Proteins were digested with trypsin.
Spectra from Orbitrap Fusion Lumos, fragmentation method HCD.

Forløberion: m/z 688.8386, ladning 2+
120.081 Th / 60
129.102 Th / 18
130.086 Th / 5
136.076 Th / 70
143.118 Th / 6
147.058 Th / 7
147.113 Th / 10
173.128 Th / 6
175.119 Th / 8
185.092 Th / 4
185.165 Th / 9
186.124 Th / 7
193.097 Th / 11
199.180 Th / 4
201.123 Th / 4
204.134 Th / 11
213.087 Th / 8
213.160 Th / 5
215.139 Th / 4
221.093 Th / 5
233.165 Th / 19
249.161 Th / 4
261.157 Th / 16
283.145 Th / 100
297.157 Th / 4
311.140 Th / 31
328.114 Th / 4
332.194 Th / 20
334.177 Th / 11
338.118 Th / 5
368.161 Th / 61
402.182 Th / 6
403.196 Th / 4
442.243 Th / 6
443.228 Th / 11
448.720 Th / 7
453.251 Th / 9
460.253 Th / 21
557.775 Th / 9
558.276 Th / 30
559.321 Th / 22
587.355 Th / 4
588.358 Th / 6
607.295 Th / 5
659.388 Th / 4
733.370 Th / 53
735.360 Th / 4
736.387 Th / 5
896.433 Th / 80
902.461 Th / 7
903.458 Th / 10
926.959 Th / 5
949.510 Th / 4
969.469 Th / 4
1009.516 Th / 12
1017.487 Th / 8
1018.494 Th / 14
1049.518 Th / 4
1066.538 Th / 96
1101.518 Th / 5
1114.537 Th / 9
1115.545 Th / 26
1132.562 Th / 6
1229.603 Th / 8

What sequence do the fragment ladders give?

Converting the precursor at m/z 688.8386 (2+) to neutral mass gives 1375.663 Da.

y series | from C-terminus | start H2O + H+ (19.018):
y1 147.113: +128.095 = K
y2 204.134: +57.021 = G
y3 261.157: +57.023 = G
y4 332.194: +71.037 = A
y5 460.253: +128.059 = Q
y6 559.321: +99.068 = V
y 733.370: +174.049 = perhaps S + S
y 896.433: +163.063 = Y
y 1009.516: +113.083 = L/I
y 1066.538: +57.022 = G
y 1229.603: +163.065 = Y
Delta mass, final y ion to intact peptide (MH+): 147.07 = F

b series, reading in from the N-terminus, initial value a proton (1.007):
b2 311.140: +310.133 = possibly F + Y
b3 368.161: +57.021 = G

Result: FYGLY{174.049}VQAGGK, incomplete where a mass is shown. Mass does not tell L from I, so L stands for either.

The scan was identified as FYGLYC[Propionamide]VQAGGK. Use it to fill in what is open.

C[Propionamide] weighs 174.046, for the gap of 174.049.
The whole peptide comes to 1375.659 Da, against 1375.663 measured.

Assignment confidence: 0.90
Marked peaks: immonium F (120.08), y1-H2O (129.10), y1-NH3 (130.09), immonium Y (136.08), y1 (147.11), y2-H2O (186.12), internal-YG-CO (193.10), y2 (204.13), internal-YG (221.09), y3 (261.16), a2 (283.15), b2 (311.14), y4 (332.19), internal-YGL (334.18), internal-YC[Propionamide] (338.12), b3 (368.16), internal-C[Propionamide]VQ (402.18), y5-NH3 (443.23), y8^2 (448.72), y5 (460.25), y6 (559.32), y7 (733.37), y8 (896.43), y9 (1009.52), y10-NH3 (1049.52), y10 (1066.54), y11 (1229.60)